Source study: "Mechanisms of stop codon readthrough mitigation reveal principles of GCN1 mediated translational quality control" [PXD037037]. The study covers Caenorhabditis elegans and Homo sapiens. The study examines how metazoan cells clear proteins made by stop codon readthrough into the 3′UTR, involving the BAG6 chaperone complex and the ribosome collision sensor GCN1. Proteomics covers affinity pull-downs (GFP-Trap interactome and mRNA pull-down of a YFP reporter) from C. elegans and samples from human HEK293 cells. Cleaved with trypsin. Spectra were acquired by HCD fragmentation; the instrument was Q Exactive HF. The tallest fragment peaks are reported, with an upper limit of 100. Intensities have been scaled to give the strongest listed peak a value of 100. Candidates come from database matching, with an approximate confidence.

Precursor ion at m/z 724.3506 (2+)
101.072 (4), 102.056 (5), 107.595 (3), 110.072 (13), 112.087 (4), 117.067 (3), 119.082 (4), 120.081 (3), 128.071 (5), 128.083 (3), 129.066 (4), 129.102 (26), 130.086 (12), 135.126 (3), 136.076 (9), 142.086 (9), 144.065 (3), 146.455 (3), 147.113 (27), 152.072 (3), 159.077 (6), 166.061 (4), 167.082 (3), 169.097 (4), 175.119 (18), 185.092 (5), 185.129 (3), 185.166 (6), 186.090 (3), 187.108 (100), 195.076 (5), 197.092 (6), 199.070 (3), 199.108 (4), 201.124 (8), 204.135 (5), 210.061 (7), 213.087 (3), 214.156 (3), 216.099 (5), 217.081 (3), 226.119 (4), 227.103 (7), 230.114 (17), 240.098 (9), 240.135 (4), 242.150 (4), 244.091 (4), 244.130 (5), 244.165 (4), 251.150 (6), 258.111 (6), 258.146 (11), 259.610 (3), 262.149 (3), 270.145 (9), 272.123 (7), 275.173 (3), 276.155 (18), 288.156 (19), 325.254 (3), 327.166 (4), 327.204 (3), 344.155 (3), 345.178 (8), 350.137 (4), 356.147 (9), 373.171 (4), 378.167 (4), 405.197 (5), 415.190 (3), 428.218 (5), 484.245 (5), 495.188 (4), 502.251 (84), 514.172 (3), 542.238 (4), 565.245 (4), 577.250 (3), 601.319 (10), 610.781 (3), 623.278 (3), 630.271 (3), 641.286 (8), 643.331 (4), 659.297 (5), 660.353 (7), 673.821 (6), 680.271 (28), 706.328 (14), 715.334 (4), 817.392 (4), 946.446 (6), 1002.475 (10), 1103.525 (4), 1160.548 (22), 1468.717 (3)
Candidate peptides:
  TK[Carboxymethyl]GTGGASEVPEEK, 75%
  anything else, 25%
Matched peaks:
  502.251 y4
  147.113 y1
  129.102 y1-H2O
  1160.548 y12
  288.156 b2
  276.155 y2
  130.086 y1-NH3
  258.146 y2-H2O
  601.319 y5
  1002.475 y10
  270.145 b2-H2O
  356.147 PEE internal
  345.178 b3
  673.821 y13^2
  946.446 b10
  102.056 E immonium
  428.218 b4-H2O
  405.197 y3
  484.245 y4-H2O
  216.099 GTG internal
  327.166 b3-H2O
  1103.525 y11
  817.392 y7
  415.190 b9-H2O^2